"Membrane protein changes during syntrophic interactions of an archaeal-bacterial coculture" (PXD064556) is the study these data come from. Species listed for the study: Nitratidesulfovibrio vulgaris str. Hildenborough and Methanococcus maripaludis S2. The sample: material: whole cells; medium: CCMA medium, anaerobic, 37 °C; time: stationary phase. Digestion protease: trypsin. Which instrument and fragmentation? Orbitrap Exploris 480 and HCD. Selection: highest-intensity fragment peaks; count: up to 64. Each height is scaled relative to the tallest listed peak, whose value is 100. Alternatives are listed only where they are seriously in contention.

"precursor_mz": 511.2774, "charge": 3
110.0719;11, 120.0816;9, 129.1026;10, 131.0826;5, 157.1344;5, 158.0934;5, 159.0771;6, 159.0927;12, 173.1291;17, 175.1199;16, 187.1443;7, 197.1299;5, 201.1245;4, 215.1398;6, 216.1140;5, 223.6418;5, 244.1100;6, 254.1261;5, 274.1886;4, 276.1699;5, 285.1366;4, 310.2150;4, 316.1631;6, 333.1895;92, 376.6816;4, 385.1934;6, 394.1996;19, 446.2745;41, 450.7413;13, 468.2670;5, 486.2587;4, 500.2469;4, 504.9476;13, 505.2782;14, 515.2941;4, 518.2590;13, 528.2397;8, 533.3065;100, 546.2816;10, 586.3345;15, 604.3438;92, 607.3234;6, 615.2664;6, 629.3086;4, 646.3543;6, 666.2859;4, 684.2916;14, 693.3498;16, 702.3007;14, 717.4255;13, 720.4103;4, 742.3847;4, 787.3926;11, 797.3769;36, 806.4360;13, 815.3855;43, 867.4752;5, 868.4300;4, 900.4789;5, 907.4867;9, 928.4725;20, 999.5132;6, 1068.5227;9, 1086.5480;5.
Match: GWFHSSLLASIGTR (high, 99%)
PTMs: none
Molecular formula: C70H106N20O19
Monoisotopic mass: 1530.7943 Da
Mass error: +10.5 ppm
Backbone bonds with an ion: 11 of 13
Taxon: Nitratidesulfovibrio vulgaris
Assignments:
110.07  imm H
120.08  imm F
131.08  AS-CO internal
158.09  y1-NH3
159.08  AS internal
159.09  imm W
173.13  SL-CO internal
175.12  y1
201.12  SL internal
216.11  a2
223.64  y4^2
244.11  b2
276.17  y2
285.14  FH internal
316.16  y3-NH3
333.19  y3
446.27  y4
500.25  a4
505.28  precursor-H2O^3
515.29  y5-H2O
528.24  b4
533.31  y5
586.33  y6-H2O
604.34  y6
615.27  b5
684.29  b6-H2O
702.30  b6
717.43  y7
787.39  a7
797.38  b7-H2O
815.39  b7
900.48  a8
928.47  b8
999.51  b9
1068.52  b10-H2O
1086.55  b10
Probable second peptide in the scan: ITLFWANR (2+), giving b2 215.14, y4 546.28, y5 693.35, y6 806.44, y7 907.49